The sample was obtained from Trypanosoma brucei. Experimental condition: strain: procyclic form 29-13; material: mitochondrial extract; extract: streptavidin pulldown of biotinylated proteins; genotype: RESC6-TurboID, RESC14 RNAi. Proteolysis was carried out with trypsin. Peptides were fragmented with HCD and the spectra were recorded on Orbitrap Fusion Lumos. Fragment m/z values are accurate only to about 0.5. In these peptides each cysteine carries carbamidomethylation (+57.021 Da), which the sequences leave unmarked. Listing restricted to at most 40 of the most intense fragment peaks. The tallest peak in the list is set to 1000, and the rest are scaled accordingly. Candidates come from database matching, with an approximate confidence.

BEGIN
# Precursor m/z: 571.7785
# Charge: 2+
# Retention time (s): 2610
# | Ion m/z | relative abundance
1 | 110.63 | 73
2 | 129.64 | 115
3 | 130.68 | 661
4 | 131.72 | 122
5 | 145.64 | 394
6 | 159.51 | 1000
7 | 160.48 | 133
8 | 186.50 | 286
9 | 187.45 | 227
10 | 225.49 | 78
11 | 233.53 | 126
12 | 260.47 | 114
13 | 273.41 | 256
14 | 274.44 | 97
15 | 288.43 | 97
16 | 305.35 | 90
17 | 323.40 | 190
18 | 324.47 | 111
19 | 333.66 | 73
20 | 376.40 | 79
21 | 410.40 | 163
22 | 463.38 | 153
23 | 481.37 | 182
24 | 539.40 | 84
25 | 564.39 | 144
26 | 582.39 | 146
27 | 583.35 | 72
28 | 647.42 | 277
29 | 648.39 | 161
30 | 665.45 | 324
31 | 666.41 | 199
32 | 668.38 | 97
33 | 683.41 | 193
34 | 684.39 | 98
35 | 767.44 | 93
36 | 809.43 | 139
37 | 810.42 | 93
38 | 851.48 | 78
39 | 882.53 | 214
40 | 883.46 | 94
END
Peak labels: y4 (539.40) | y5 +E (668.38) | y7 +DV (882.53) | y6 or b6 (767.44) | y7+i (883.46)
Assignment: LFDVEYNSR
Match probability: 0.90
Modifications: none
Chemical formula: C51H75N13O17
Precursor mass error: +1.8 ppm
Share of listed intensity explained: 8%
Cleavages seen: 3 of 8
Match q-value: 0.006
Measured neutral mass: 1141.542 Da